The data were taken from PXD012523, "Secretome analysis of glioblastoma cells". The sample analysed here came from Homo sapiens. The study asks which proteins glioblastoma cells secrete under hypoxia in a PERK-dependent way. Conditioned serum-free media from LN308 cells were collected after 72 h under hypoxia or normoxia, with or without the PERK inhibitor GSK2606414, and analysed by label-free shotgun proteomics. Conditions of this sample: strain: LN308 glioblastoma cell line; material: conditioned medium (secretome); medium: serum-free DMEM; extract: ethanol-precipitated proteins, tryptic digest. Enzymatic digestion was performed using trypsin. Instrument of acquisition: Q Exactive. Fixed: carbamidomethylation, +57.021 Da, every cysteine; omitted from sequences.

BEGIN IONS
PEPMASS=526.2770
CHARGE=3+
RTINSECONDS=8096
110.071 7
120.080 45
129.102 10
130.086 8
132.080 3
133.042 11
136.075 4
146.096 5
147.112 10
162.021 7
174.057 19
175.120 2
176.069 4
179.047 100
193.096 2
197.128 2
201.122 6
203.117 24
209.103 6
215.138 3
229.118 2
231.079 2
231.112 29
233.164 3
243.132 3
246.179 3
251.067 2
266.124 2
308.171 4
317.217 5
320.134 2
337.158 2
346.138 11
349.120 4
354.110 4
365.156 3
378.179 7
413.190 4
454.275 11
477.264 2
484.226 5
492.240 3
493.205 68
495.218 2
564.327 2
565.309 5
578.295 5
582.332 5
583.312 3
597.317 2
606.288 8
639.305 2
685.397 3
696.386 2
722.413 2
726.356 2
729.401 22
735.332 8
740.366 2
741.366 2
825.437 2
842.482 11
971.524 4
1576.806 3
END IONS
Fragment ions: 175.120 y1; 735.332 y6; 231.112 b2; 729.401 b6; 842.482 b7; 971.524 b8; 565.309 b10++; 477.264 b8-H2O++; 133.042 immonium C(cam)
Proposed peptide: MVEQLKIEASLCR
Confidence in the match: good, 90%
Mods: only the fixed ones
Calculated monoisotopic mass: 1575.8113 Da
Error: -1.3 ppm
Backbone bonds with an ion: 6 of 12
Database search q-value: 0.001
From protein: Guanine nucleotide-binding protein G(I)/G(S)/G(O) subunit gamma-3 (GNG3, P63215)
Order taken from the database: M1-V2, E3-K6, A9-S10, L11-C12